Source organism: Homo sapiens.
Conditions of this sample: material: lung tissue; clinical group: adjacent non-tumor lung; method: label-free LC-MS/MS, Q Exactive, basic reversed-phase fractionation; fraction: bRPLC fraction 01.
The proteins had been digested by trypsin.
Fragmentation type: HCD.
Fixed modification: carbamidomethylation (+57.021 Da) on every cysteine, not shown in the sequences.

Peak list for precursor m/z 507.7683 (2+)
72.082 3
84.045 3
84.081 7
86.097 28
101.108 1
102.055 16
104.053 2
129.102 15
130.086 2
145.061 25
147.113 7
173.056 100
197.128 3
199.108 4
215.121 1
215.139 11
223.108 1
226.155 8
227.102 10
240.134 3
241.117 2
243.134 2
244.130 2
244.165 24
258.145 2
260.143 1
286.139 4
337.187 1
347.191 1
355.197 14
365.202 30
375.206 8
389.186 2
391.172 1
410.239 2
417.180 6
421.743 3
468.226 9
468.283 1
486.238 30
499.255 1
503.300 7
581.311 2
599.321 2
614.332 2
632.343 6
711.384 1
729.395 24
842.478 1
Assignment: (carb)-ELPEKMPK
Match probability: 99%
Modified residues: carbamylation on the N-terminus
Elemental formula: C44H75N11O14S
Calculated monoisotopic mass: 1013.5216 Da
Observed mass: 1013.522 Da
Stretches of unproven order: none
Assignments:
y(1): 147.113
y(2): 244.165
y(3): 375.206
y(4): 503.300
y(5): 632.343
y(6): 729.395
y(6)++: 365.202
y(7): 842.478
y(7)++: 421.743
b(1): 173.056
b(2): 286.139
y(1)-H2O: 129.102
y(1)-NH3: 130.086
y(2)-H2O: 226.155
y(5)-H2O: 614.332
y(6)-H2O: 711.384
a(1): 145.061
a(2): 258.145
a(3): 355.197
precursor-NH3++: 499.255
internal-PE-CO: 199.108
internal-PE: 227.102
internal-KM: 260.143
internal-EKM: 389.186
internal-LPEK: 468.283
internal-PEKM: 486.238
Imm-E-H2O: 84.045
Imm-K-NH3: 84.081
Imm-L/I: 86.097
Imm-K: 101.108
Imm-E: 102.055
Imm-M: 104.053